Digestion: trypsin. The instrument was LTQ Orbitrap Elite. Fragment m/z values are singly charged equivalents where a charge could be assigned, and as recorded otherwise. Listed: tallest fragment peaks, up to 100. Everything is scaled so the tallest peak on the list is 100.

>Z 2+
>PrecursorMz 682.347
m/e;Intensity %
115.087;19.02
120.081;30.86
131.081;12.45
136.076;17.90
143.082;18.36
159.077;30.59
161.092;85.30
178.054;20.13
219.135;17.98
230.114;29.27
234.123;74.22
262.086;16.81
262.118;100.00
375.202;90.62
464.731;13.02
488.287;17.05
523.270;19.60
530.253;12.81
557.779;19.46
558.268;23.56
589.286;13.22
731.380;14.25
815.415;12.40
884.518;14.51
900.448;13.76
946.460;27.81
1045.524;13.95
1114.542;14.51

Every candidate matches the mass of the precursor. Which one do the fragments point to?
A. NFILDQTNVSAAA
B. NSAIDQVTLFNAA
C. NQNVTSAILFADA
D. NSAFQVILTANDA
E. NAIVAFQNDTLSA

Best fit: A
Match counts for b and y ions: 7 for A, 1 for B, 0 for C, 0 for D and 0 for E.

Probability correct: 0.99
Ion assignments: 120.081 [F immonium] | 131.081 [internal SA-CO] | 143.082 [y2-H2O] | 159.077 [internal SA] | 161.092 [y2] | 230.114 [internal QT] | 234.123 [a2] | 262.118 [b2] | 375.202 [b3] | 488.287 [b4] | 731.380 [b6] | 946.460 [b8] | 1045.524 [b9] | 1114.542 [b10-H2O]